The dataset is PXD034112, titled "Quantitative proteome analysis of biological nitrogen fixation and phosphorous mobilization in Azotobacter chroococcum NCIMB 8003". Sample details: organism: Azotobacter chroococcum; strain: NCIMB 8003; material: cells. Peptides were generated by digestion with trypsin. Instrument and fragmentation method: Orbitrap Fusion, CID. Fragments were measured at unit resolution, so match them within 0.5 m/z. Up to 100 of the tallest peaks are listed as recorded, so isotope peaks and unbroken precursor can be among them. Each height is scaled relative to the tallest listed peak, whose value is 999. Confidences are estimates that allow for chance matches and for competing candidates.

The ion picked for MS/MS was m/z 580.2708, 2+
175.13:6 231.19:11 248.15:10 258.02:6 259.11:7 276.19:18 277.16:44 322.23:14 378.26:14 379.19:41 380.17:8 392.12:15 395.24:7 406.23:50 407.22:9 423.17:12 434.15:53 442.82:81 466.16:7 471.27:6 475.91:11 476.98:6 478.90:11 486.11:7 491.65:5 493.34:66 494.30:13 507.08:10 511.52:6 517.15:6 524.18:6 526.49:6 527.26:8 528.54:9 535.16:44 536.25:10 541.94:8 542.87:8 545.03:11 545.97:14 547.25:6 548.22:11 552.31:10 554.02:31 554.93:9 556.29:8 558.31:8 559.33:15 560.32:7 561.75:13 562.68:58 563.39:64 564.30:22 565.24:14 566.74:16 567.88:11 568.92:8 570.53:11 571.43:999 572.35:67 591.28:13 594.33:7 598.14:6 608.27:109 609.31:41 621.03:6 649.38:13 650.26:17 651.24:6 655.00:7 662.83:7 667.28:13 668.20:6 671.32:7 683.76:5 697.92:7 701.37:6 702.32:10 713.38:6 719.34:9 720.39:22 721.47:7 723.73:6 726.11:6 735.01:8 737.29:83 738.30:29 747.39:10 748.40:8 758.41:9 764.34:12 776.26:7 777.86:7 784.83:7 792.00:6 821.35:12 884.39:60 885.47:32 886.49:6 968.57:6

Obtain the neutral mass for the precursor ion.
Neutral mass = 2 × (m/z − 1.00728) = 1158.527 Da.

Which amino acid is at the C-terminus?
Arginine [R].

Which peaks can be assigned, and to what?
y3: 379.19
y4: 493.34
y5: 608.27
y6: 737.29
y7: 884.39
y7++: 442.82
y6-NH3: 720.39
b3-NH3: 406.23
b4-NH3: 535.16
precursor-H2O++: 571.43
y3 isotope: 380.17
b3-NH3 isotope: 407.22
y4 isotope: 494.30
b4-NH3 isotope: 536.25
y5 isotope: 609.31
y6-NH3 isotope: 721.47
y6 isotope: 738.30
y7 isotope: 885.47

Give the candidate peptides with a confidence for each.
- QFFEDNGFR	secure